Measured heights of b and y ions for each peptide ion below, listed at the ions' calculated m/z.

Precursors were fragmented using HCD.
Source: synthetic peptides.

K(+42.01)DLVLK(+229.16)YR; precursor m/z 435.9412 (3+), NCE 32
  175.119 | 13 [y1]
  286.140 | 13 [b2]
  338.182 | 2 [y2]
  348.224 | 5 [y3(2+)]
  399.224 | 8 [b3]
  404.766 | 22 [y4(2+)]
  454.300 | 32 [y5(2+)]
  510.842 | 68 [y6(2+)]
  568.355 | 100 [y7(2+)]
  808.524 | 2 [y4]

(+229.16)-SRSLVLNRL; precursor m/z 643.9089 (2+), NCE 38
  132.102 | 2 [y1]
  288.203 | 10 [y2]
  317.202 | 5 [b1]
  337.213 | 3 [b4(2+)]
  386.748 | 8 [b5(2+)]
  402.246 | 4 [y3]
  443.290 | 8 [b6(2+)]
  473.303 | 11 [b2]
  485.811 | 3 [y8(2+)]
  500.311 | 15 [b7(2+)]
  515.330 | 6 [y4]
  560.335 | 4 [b3]
  578.362 | 100 [b8(2+)]
  614.398 | 22 [y5]
  673.419 | 4 [b4]
  727.482 | 7 [y6]
  772.488 | 8 [b5]
  814.515 | 15 [y7]
  885.572 | 8 [b6]
  999.615 | 15 [b7]

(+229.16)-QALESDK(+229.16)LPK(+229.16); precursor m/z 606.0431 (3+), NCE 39
  358.229 | 37 [b1]
  376.276 | 13 [y1]
  429.266 | 27 [b2]
  472.339 | 95 [y4(2+)]
  473.328 | 100 [y2]
  529.852 | 3 [y5(2+)]
  542.350 | 17 [b3]
  573.368 | 19 [y6(2+)]
  586.413 | 13 [y3]
  615.858 | 32 [b7(2+)]
  637.890 | 9 [y7(2+)]
  671.393 | 17 [b4]
  672.400 | 30 [b8(2+)]
  694.432 | 11 [y8(2+)]
  720.927 | 2 [b9(2+)]
  729.950 | 33 [y9(2+)]
  758.425 | 5 [b5]
  873.452 | 32 [b6]
  943.670 | 2 [y4]
  1145.729 | 2 [y6]

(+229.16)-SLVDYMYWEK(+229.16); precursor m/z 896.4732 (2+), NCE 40
  317.202 | 65 [b1]
  376.276 | 57 [y1]
  430.286 | 56 [b2]
  505.318 | 30 [y2]
  529.355 | 24 [b3]
  644.382 | 100 [b4]
  691.398 | 28 [y3]
  807.445 | 35 [b5]
  854.461 | 18 [y4]
  938.485 | 25 [b6]
  985.501 | 8 [y5]
  1101.549 | 12 [b7]
  1148.565 | 10 [y6]
  1263.592 | 6 [y7]
  1287.628 | 2 [b8]
  1362.660 | 2 [y8]
  1416.671 | 2 [b9]

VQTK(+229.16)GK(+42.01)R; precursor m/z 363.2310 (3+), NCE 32
  175.119 | 13 [y1]
  228.134 | 8 [b2]
  329.182 | 1 [b3]
  345.224 | 2 [y2]
  380.256 | 19 [y4(2+)]
  402.246 | 11 [y3]
  430.779 | 100 [y5(2+)]
  494.809 | 37 [y6(2+)]
  686.440 | 3 [b4]

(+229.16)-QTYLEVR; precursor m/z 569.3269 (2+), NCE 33
  175.119 | 32 [y1]
  274.187 | 100 [y2]
  358.229 | 13 [b1]
  403.230 | 1 [y3]
  459.276 | 8 [b2]
  516.314 | 2 [y4]
  622.340 | 16 [b3]
  679.377 | 3 [y5]
  735.424 | 15 [b4]
  780.425 | 8 [y6]
  864.466 | 43 [b5]
  963.535 | 5 [b6]